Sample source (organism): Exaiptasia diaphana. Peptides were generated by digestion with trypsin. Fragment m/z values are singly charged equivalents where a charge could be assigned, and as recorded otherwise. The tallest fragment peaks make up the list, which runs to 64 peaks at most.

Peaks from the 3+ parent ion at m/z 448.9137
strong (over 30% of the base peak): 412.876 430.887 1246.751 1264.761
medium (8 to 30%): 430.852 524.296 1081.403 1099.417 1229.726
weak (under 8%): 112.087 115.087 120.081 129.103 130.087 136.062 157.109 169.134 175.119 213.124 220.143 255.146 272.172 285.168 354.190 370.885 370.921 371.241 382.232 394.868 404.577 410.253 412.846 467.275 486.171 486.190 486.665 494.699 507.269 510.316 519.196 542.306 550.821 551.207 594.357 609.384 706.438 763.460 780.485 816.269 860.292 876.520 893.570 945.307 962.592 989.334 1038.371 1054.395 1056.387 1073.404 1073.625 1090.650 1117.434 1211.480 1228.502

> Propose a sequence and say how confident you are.
RQS(+79.97)LGPVRVPR, very high, 99%

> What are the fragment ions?
175.119	y1
272.172	y2
371.241	y3
780.485	y7
893.570	y8
285.168	b2
157.109	y1-H2O
255.146	y2-NH3
510.316	y4-NH3
609.384	y5-NH3
706.438	y6-NH3
763.460	y7-NH3
382.232	y7-NH3++
962.592	y9-H3PO4
1090.650	y10-H3PO4
354.190	b3-H3PO4
467.275	b4-H3PO4
524.296	b5-H3PO4
876.520	b8-H3PO4
112.087	R-NH3 immonium

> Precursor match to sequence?
The calculated value is m/z 448.9135, and the resulting error is +0.4 ppm.

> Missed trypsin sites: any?
2 altogether: after R1 and R8.

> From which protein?
Centrosomal protein of 128 kDa-like (A0A913X5R8), residues 495 to 505.